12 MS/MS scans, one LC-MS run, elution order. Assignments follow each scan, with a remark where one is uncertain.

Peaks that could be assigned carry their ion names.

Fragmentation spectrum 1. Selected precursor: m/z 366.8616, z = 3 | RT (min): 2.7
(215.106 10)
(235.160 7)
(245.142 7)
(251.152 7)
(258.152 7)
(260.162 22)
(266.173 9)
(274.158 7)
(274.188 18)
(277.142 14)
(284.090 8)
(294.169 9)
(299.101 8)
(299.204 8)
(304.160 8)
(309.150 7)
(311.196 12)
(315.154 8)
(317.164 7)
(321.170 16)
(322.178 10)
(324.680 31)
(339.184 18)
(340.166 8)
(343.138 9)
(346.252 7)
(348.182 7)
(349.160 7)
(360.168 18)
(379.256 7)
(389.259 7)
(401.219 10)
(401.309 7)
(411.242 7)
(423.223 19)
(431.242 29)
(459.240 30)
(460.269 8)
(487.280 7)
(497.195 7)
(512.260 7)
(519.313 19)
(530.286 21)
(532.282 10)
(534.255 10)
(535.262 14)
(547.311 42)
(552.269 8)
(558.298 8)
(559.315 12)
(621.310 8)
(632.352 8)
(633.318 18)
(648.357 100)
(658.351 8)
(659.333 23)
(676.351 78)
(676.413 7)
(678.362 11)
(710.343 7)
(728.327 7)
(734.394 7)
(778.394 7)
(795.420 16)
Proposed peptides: no confident match
Measured neutral mass: 1097.563 Da

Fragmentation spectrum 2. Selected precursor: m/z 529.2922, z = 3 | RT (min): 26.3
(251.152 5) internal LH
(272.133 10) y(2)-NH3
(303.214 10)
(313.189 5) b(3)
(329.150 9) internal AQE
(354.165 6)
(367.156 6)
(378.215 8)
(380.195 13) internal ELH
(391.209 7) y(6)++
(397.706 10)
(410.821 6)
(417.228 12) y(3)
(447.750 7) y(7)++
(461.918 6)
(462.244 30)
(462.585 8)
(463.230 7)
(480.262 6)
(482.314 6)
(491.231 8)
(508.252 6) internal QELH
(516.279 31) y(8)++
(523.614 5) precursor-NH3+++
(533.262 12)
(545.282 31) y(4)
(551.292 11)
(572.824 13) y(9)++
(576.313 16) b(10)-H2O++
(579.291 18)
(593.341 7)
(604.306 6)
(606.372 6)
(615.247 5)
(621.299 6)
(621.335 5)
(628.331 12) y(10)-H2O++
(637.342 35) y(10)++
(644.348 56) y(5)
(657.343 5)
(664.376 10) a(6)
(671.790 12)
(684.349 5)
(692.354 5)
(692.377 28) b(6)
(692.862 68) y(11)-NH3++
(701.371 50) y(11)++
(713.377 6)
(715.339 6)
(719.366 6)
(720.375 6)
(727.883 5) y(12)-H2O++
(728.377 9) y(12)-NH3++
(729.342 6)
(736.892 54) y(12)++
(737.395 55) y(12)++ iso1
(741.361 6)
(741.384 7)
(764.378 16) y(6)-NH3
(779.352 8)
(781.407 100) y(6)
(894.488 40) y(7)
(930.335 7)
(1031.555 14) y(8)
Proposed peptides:
1. LAQELHLHVQQNR	near certain, 99%
Modifications: none | Calculated mass: 1584.8485 Da | Measured neutral mass: 1584.855 Da | Order not fixed by the main ion series: Q11-R13

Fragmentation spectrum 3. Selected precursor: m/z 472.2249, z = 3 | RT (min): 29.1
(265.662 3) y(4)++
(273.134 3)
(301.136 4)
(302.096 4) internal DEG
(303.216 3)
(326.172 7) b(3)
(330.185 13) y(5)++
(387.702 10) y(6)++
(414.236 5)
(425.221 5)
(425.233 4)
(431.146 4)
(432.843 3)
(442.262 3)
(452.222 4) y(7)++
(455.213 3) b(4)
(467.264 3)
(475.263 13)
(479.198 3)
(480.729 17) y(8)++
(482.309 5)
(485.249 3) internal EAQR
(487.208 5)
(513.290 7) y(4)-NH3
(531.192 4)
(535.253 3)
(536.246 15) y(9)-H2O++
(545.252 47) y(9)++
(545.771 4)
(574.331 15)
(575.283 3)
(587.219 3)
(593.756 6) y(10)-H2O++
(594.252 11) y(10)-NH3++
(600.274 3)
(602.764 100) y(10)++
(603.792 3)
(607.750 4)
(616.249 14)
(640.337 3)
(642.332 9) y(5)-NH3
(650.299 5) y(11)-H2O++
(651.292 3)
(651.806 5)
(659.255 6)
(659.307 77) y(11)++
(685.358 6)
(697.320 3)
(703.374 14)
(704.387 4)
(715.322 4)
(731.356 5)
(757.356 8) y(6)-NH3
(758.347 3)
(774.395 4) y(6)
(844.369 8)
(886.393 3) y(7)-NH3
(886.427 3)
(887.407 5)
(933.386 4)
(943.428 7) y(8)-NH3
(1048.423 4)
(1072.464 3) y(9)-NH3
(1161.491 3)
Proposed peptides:
1. PLDEGEDEAQRR	near certain, 99%
Modifications: none | Calculated mass: 1413.6484 Da | Measured neutral mass: 1413.653 Da | Order not fixed by the main ion series: A9-R12

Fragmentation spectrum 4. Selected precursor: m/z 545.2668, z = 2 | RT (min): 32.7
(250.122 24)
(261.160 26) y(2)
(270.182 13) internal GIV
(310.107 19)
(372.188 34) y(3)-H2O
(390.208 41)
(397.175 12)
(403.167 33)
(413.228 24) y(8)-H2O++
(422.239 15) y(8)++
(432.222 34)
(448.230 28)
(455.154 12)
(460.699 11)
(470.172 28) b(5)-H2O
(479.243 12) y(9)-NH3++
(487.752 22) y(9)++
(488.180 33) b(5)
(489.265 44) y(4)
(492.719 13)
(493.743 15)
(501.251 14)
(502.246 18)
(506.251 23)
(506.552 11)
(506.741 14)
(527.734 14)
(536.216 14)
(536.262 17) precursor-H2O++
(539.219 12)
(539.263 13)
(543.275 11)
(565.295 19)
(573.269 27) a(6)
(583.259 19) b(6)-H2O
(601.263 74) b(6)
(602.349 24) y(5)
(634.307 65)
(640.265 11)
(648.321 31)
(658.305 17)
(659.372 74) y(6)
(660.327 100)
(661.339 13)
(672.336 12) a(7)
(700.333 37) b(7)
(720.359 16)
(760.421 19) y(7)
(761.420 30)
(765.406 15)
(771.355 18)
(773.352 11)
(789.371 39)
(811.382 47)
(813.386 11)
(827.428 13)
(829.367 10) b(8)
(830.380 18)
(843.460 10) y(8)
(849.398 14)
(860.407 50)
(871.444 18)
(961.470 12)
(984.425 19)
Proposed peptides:
1. DMT(-h2o)TGIVENK	likely, 70%
2. D(-h2o)MTTGIVENK	long shot, 15%
The site of the modification is ambiguous.
Measured neutral mass: 1088.519 Da

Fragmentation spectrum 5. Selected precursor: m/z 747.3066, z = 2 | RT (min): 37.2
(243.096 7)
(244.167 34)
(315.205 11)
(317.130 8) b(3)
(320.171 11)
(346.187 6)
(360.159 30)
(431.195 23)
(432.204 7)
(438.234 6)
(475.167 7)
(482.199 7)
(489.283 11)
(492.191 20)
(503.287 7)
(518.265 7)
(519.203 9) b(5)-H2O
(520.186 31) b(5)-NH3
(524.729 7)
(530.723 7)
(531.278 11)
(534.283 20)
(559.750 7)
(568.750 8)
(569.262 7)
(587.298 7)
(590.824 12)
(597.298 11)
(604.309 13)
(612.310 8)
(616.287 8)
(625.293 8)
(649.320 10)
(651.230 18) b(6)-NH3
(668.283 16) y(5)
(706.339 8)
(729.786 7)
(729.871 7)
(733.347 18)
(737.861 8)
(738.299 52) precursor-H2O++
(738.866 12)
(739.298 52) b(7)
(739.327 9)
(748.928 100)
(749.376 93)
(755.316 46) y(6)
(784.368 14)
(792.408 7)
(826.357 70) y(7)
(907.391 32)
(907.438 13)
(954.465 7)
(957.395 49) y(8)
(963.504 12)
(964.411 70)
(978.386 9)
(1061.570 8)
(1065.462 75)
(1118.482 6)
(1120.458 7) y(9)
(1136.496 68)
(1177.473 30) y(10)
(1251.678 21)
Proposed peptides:
1. QGMGYMASSC(pam)MTR	near certain, 99%
Modifications: propionamide on C10 | Calculated mass: 1492.5931 Da | Measured neutral mass: 1492.599 Da | Order not fixed by the main ion series: Q1-M3, S9-R13

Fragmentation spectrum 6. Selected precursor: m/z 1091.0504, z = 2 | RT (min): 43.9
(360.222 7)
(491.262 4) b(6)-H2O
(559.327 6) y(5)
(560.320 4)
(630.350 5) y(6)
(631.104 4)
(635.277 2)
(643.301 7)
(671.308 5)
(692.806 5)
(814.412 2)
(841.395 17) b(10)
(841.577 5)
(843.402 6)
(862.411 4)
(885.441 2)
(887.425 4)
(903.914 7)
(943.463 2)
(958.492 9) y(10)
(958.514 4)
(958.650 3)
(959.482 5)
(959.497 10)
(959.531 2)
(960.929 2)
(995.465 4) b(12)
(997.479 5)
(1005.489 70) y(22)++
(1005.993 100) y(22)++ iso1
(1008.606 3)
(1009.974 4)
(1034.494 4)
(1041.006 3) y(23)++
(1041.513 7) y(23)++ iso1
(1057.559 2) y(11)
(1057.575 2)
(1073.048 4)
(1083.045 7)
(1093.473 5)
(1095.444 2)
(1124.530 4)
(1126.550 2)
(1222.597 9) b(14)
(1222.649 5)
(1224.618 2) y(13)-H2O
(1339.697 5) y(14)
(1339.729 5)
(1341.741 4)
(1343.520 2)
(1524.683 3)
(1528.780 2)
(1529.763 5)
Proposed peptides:
1. VAPGPSSGSTPGQVPGSSALSSPR with an M+1 precursor	likely, 75%
Measured neutral mass: 2180.086 Da (M+1 peak)

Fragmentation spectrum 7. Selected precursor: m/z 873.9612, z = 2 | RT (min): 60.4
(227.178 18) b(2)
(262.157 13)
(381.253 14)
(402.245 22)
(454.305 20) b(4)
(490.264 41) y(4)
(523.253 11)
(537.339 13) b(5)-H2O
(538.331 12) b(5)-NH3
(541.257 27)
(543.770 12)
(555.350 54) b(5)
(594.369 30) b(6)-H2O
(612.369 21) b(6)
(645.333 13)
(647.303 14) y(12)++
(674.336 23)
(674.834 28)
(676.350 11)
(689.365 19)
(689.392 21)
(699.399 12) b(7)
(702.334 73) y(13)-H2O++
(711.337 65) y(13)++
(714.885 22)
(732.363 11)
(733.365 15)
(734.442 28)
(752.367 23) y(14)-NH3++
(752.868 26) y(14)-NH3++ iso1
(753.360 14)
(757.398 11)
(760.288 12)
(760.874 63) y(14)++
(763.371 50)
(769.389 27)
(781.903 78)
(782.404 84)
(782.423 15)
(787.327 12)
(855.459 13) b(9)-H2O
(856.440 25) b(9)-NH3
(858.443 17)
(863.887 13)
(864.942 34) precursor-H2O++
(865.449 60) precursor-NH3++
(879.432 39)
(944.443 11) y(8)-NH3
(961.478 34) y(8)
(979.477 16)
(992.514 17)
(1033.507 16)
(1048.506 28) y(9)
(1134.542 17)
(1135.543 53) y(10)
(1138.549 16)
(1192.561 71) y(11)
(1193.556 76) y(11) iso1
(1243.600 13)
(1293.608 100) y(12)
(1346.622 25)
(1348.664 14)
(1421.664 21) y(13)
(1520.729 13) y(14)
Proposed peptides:
1. LLVQTGSSSPC(pam)LDLSR	near certain, 99%
Modifications: propionamide on C11 | Calculated mass: 1745.8982 Da | Measured neutral mass: 1745.908 Da | Order not fixed by the main ion series: S9-L12, D13-R16

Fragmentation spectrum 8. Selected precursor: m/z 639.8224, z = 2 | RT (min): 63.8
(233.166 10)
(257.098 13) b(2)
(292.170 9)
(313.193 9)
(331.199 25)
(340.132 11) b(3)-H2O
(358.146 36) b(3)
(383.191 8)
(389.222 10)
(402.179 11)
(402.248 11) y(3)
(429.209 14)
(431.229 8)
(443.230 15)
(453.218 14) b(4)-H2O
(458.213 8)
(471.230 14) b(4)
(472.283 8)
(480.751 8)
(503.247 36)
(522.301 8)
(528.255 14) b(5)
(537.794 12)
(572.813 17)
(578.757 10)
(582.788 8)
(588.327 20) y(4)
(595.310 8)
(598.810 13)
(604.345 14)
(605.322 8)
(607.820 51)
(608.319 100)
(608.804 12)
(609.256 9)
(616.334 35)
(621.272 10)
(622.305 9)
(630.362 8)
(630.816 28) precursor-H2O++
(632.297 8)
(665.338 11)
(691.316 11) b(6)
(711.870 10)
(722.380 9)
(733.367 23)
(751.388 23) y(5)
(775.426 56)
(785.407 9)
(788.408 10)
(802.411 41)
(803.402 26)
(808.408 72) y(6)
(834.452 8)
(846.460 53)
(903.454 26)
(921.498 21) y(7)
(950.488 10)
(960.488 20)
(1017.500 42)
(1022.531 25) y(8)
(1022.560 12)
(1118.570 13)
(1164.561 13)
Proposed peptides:
1. (fo)-PMTLGYWNIR	very likely, 85%
Modifications: formylation on the N-terminus | Calculated mass: 1277.6227 Da | Measured neutral mass: 1277.630 Da | Order not fixed by the main ion series: P1-M2, N8-R10

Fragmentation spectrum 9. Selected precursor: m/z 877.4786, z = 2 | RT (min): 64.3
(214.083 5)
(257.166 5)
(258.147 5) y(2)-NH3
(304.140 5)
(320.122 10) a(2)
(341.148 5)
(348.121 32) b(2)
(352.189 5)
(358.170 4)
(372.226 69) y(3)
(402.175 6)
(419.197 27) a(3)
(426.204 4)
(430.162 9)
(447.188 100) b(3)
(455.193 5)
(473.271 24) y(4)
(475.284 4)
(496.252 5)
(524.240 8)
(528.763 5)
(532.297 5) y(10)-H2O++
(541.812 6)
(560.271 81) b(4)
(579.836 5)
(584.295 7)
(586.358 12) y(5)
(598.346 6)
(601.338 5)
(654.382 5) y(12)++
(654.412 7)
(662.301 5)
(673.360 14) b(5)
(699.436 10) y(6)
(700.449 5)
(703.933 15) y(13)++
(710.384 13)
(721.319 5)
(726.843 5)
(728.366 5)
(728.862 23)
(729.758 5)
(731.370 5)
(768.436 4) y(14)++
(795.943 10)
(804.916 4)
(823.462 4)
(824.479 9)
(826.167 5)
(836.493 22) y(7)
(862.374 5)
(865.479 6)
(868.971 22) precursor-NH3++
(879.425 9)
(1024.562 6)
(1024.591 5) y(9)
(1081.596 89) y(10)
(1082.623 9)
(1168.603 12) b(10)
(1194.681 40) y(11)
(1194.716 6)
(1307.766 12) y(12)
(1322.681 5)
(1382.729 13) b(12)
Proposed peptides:
1. W(diox)EVLIGSTHILTPQK	very likely, 90%
Modifications: dioxidation on W1 | Calculated mass: 1752.9410 Da | Measured neutral mass: 1752.943 Da | Order not fixed by the main ion series: S7-T8, P13-K15

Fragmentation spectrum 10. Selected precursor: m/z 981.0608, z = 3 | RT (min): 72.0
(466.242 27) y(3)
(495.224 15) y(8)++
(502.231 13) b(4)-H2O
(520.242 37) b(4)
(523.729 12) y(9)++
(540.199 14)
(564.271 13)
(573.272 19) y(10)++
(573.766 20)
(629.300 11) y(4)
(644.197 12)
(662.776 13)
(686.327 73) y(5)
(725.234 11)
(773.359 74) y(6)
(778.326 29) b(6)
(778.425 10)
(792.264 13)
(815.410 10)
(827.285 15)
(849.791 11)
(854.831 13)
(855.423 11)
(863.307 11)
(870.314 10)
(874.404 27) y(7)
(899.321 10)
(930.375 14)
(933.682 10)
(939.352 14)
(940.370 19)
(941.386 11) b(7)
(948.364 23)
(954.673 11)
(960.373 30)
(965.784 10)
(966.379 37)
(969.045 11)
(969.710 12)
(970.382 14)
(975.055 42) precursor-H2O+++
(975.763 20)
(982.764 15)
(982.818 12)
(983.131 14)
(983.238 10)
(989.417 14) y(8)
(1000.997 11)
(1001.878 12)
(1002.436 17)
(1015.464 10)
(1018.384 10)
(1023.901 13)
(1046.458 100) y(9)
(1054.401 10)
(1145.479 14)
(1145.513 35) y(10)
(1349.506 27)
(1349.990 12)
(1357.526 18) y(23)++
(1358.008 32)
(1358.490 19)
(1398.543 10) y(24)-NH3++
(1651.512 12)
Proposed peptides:
1. QVYEEEYGSSLEDDVVGDTSGYYQR with an iron(III) ion in place of three protons (+52.911 Da) (unlocalised)	very likely, 90%
Measured neutral mass: 2940.161 Da

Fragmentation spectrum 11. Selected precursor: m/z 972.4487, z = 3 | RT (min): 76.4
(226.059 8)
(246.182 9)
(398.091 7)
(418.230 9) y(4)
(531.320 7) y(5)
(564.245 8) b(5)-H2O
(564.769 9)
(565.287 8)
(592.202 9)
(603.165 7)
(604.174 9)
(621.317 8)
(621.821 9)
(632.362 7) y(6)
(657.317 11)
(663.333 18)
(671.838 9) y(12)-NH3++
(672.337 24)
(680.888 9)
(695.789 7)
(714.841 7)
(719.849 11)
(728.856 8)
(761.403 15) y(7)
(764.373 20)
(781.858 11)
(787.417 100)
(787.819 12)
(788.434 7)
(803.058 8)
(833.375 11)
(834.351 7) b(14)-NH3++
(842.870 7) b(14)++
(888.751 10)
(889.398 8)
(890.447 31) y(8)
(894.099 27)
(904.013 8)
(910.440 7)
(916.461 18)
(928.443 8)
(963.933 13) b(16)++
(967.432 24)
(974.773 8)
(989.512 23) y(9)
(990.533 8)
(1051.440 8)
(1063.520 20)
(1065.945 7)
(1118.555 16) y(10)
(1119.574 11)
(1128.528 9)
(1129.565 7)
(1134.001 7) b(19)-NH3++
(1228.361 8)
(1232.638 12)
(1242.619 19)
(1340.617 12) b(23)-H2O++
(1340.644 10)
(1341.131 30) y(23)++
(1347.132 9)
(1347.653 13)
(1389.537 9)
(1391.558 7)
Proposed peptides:
1. SFPSYYTSHVQ(deam)EEQIEVEETIEAAK	toss-up, 40%
2. SFPSYYTSHVQEEQ(deam)IEVEETIEAAK	toss-up, 40%
The site of the modification is ambiguous.
Measured neutral mass: 2914.324 Da

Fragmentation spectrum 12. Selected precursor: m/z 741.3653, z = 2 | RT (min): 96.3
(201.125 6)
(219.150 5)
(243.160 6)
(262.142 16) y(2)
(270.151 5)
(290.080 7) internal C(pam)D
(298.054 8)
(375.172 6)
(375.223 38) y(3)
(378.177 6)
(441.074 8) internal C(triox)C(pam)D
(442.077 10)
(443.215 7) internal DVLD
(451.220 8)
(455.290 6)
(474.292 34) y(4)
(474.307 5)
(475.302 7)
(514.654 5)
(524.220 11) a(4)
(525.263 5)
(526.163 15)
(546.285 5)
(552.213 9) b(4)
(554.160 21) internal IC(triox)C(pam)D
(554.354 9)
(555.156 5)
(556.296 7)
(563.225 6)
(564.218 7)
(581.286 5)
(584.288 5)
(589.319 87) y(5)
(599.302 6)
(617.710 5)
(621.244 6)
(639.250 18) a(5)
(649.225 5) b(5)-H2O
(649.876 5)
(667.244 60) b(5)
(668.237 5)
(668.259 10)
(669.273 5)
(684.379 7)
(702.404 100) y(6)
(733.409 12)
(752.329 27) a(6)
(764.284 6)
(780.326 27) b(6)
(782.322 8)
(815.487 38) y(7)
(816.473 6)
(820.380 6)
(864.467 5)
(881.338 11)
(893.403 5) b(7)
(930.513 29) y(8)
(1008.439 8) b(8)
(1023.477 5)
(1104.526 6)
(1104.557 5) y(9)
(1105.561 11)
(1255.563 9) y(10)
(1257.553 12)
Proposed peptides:
1. LIC(triox)C(pam)DILDVLDK	very likely, 90%
Modifications: trioxidation on C3 and propionamide on C4 | Calculated mass: 1480.7153 Da | Measured neutral mass: 1480.716 Da | Order not fixed by the main ion series: D11-K12

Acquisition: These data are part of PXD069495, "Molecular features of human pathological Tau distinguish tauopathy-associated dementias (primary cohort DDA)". Sampled organism(s): Homo sapiens. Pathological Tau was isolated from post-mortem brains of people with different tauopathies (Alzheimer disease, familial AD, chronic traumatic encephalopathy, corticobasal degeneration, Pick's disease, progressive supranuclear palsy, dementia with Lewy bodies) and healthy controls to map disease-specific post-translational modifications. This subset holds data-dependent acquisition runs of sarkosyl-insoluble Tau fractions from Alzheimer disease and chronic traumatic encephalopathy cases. Sample conditions: material: cerebral cortex; clinical group: chronic traumatic encephalopathy; extract: sarkosyl-insoluble fraction. Digestion was done with trypsin. Analysis was carried out on timsTOF Pro.